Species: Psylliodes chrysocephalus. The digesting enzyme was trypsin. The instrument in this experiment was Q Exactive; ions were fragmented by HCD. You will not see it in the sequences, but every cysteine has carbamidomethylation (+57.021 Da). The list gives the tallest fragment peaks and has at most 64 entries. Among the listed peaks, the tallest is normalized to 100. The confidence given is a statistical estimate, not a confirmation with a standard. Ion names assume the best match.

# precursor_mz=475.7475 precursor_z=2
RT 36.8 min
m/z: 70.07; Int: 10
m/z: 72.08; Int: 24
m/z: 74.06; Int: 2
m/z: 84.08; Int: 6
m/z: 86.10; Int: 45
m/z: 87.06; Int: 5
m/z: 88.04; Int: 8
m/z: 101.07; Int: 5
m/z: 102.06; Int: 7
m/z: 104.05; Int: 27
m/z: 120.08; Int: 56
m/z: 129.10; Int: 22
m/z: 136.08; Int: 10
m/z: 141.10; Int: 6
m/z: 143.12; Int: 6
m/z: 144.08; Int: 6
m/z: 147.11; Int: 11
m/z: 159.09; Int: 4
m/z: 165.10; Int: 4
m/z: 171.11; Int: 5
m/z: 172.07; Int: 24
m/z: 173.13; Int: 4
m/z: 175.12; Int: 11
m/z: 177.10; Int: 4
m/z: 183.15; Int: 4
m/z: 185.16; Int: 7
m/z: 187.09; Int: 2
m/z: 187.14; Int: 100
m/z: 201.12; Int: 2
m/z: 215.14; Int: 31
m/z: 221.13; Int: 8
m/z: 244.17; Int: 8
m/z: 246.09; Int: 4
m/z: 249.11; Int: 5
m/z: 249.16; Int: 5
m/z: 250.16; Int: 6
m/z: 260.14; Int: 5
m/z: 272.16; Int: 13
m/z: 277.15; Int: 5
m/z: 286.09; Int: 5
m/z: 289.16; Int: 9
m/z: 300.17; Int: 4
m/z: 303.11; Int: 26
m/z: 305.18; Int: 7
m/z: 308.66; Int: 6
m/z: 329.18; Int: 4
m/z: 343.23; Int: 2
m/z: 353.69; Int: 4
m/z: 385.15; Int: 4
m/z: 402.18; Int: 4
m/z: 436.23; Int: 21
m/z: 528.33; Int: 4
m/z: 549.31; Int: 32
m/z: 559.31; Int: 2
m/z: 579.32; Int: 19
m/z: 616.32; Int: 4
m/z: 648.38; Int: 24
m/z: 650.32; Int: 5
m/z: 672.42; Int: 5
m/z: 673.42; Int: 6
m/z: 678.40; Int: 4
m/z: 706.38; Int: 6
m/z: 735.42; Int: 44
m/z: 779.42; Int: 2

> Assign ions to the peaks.
y1 175.12, y3 289.16, y4 436.23, y5 549.31, y6 648.38, y7 779.42, b2 172.07, b3 303.11, b4 402.18, b3-NH3 286.09, b4-NH3 385.15, a1 87.06, a2 144.08, imm. V 72.08, imm. L/I 86.10, imm. M 104.05, imm. F 120.08

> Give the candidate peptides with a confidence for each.
  NGMVLFGGR (confidence 99%)

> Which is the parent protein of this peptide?
Serpin domain-containing protein (PSYICH_LOCUS9329, A0A9P0GCA1), residues 384 to 392.